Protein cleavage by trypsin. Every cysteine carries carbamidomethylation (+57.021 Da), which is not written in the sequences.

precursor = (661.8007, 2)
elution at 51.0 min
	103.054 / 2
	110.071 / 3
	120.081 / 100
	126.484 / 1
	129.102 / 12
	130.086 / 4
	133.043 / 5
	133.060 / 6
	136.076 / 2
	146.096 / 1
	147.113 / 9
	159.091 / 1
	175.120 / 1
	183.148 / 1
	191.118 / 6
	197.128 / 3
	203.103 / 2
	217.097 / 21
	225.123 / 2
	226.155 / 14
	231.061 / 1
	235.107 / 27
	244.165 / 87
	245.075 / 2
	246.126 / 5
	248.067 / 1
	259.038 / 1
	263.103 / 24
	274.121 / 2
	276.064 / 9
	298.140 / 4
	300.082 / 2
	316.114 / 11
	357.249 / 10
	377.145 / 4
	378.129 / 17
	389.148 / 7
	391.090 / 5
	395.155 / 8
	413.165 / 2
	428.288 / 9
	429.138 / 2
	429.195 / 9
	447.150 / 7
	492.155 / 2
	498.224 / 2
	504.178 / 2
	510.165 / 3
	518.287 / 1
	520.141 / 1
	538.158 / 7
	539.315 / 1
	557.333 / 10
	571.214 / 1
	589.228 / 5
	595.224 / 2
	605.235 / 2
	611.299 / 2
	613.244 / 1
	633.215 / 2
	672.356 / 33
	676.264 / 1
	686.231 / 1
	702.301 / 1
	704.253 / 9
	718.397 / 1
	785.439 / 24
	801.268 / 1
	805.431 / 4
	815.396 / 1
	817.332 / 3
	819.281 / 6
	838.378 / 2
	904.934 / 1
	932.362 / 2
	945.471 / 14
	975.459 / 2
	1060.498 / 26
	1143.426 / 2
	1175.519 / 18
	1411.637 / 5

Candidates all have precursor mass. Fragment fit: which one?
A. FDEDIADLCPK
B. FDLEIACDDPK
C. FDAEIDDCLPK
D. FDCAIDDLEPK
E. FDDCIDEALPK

E, i.e. FDDCIDEALPK. Count the b and y ions that match: 5 for A, 5 for B, 6 for C, 5 for D and 13 for E.

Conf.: 99%
Assigned peaks: y1 +K = 147.113, y2 +P = 244.165, y3 +L = 357.249, y4 +A = 428.288, y5 +E = 557.333, y6 +D = 672.356, y7 +I = 785.439, y8 +C = 945.471, y9 +D = 1060.498, y10 +D = 1175.519, b2 +FD = 263.103, b3 +D = 378.129, b4 +C = 538.158, y1-18 = 129.102, y1-17 = 130.086, y2-18 = 226.155, y5-18 = 539.315, a2 = 235.107, a4 = 510.165, internal DD = 231.061, internal DE = 245.075, internal CI-28 = 246.126, internal CI = 274.121, internal DC = 276.064, internal DEA = 316.114, internal DCI = 389.148, internal DDC = 391.090, internal IDEA = 429.195, internal DDCI = 504.178, imm. F = 120.081, imm. C(cam) = 133.043